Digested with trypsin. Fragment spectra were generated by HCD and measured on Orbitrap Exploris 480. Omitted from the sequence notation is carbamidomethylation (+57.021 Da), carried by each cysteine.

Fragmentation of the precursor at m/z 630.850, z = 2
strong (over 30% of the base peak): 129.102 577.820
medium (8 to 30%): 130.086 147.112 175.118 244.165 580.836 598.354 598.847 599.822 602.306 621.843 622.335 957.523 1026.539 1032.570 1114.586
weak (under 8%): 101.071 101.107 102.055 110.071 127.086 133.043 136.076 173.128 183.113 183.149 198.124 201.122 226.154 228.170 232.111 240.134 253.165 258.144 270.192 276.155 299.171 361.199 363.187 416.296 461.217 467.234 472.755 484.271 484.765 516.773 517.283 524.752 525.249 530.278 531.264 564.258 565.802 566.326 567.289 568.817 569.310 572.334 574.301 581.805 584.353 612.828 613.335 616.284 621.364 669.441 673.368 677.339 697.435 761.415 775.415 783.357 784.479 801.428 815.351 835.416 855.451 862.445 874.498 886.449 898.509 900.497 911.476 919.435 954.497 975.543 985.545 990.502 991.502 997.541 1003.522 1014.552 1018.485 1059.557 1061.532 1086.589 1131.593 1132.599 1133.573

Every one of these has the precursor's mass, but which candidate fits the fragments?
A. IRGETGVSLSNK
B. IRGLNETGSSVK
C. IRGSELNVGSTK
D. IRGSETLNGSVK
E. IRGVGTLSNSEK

E = IRGVGTLSNSEK.

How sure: 0.99
Peaks accounted for: 101.107 K immonium, 102.055 E immonium, 129.102 y1-H2O+, 130.086 y1-NH3+, 147.112 y1+, 253.165 b2-NH3+, 258.144 y2-H2O+, 270.192 b2+, 276.155 y2+, 363.187 y3+, 484.271 b10-H2O++, 484.765 b10-NH3++, 564.258 y5+, 574.301 y11++, 584.353 b6+, 621.843 precursor-H2O++, 622.335 precursor-NH3++, 669.441 a7+, 677.339 y6+, 697.435 b7+, 835.416 y8+, 898.509 b9+, 985.545 b10+, 991.502 y10+, 1086.589 a11+, 1114.586 b11+